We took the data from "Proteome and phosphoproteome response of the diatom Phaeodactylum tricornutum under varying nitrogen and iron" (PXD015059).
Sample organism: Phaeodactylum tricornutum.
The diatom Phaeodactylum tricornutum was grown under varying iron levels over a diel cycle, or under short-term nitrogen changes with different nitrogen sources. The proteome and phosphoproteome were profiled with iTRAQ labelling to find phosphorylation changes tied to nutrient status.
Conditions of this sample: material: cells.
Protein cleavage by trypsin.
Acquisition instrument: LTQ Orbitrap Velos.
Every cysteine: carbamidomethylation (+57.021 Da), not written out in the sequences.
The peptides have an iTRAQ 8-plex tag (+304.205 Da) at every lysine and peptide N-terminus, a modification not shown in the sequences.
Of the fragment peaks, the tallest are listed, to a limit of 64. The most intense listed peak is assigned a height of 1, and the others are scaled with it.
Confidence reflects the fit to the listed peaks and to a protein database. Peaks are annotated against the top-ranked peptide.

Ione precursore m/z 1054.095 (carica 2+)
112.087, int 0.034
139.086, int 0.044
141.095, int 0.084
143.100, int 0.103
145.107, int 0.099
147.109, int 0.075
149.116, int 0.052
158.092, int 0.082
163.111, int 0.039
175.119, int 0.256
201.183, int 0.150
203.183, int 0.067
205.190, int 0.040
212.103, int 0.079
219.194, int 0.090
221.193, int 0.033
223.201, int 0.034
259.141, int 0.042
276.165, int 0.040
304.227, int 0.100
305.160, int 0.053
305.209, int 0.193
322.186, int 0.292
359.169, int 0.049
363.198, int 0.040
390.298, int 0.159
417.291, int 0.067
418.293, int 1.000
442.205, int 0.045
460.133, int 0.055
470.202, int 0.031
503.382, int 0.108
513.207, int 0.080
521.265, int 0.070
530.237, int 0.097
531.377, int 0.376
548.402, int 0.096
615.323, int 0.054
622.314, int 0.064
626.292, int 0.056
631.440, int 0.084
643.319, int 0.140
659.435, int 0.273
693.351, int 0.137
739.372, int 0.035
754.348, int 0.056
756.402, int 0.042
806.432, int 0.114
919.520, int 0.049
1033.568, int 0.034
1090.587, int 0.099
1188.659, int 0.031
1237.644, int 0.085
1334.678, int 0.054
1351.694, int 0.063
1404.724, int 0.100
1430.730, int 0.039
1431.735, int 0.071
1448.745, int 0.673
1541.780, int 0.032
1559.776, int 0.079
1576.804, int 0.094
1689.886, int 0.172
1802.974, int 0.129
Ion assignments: 175.119 (y1) | 276.165 (y2) | 363.198 (y3) | 521.265 (y5) | 622.314 (y6) | 693.351 (y7) | 806.432 (y8) | 919.520 (y9) | 1033.568 (y10) | 1090.587 (y11) | 1237.644 (y12) | 1351.694 (y13) | 1448.745 (y14) | 1576.804 (y15) | 1689.886 (y16) | 418.293 (b1) | 531.377 (b2) | 659.435 (b3) | 1188.659 (b8) | 158.092 (y1-NH3) | 259.141 (y2-NH3) | 1334.678 (y13-NH3) | 1430.730 (y14-H2O) | 1431.735 (y14-NH3) | 1559.776 (y15-NH3) | 390.298 (a1) | 503.382 (a2) | 631.440 (a3) | 212.103 (int PN) | 359.169 (int PNF) | 530.237 (int PNFGN) | 643.319 (int PNFGNI) | 112.087 (imm(R-NH3)) | 305.209 (tag ion)
Plausible peptides:
  LLQPNFGNIIATGTSTR: almost certain, 99%
Theoretical neutral mass: 2106.1740 Da; Share of listed intensity explained: 69%; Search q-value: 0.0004; Taxon: Phaeodactylum tricornutum; Neutral mass: 2106.175 Da; Residues whose order the peaks leave open: G13-T14